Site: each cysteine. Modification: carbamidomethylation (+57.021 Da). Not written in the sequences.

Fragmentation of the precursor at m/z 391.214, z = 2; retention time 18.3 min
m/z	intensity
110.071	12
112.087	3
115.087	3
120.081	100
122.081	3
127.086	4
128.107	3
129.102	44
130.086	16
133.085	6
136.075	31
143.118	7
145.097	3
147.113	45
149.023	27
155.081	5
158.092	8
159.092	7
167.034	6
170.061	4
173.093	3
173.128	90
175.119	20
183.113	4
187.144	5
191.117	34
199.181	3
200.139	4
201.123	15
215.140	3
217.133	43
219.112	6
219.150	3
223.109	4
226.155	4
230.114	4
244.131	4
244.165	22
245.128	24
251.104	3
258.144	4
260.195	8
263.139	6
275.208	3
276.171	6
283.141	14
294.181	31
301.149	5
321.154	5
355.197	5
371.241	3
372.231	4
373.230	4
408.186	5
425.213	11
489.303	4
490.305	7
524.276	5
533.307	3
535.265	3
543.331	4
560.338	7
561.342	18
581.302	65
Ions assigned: 175.119 y1 +R | 425.213 y3 +SY | 524.276 y4 +V | 581.302 y5 +G | 201.123 b2 +SL | 258.144 b3 +G | 158.092 y1-NH3 | 321.154 y2-NH3 | 408.186 y3-NH3 | 183.113 b2-H2O | 173.128 a2 | 112.087 imm(R-NH3) | 136.075 imm(Y)
Potential peptides:
1. SLGVSYR, 85%
Modifications: none; Calculated mass: 780.4130 Da; Matched intensity: 31%; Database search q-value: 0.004; Observed mass: 780.413 Da; Residues the ladder does not order: S1-L2, S5-Y6

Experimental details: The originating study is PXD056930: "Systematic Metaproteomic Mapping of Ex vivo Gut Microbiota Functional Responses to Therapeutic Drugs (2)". The sample: organism: human gut metagenome; material: feces (ex vivo cultured gut microbiota). Protease: trypsin. Note that the data were acquired on Orbitrap Exploris 480 with HCD fragmentation.